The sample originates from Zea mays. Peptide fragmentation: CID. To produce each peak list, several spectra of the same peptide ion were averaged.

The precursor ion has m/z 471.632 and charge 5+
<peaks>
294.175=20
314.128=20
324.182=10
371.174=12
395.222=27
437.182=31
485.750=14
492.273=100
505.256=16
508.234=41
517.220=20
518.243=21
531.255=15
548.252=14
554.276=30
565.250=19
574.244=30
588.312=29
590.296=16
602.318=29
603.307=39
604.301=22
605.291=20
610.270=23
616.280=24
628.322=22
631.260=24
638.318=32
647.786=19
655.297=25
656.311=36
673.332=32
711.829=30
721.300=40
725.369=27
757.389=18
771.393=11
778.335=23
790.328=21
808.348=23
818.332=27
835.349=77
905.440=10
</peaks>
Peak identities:
m/z 294.175: y2 +FK
m/z 395.222: y3 +T
m/z 492.273: y4 +P
m/z 757.389: y6 +HQ
m/z 485.750: y9 2+ +GGV
m/z 554.276: y10 2+ +H
m/z 638.318: y12 2+ +PA
m/z 721.300: b14 2+
m/z 602.318: y5-H2O
m/z 603.307: y5-NH3
m/z 437.182: int. HGQN
m/z 604.301: y5-NH3 isotope
Leading candidate: FGFGHHGQNPPAHGGVHQPTFK (good)
Modified residues: none; Monoisotopic mass: 2353.1253 Da; Matched intensity: 35%; Residues the ladder does not order: F1-P10, P11-A12, G15-V16, H17-Q18, F21-K22